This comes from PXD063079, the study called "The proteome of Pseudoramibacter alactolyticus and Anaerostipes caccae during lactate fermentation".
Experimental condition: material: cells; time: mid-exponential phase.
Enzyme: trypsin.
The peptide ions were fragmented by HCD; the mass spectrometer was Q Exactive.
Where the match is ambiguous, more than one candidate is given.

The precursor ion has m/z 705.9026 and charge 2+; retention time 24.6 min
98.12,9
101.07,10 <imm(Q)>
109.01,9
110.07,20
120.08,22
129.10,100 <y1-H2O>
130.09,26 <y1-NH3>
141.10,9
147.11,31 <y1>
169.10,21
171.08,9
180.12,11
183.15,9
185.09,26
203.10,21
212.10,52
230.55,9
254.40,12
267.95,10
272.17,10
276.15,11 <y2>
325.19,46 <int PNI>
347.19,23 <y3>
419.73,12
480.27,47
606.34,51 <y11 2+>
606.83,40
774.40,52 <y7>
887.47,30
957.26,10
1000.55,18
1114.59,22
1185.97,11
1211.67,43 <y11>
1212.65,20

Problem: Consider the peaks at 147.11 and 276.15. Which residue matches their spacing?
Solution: With a residue mass of 129.04, glutamate (E) matches the gap of 129.04.

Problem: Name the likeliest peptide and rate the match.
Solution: KAPNIIAQEVAEK
Assignment confidence: confident

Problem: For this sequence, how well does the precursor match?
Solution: Calc. m/z 705.9012, error +2.0 ppm.

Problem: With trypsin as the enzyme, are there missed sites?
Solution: After K1; 1 in total.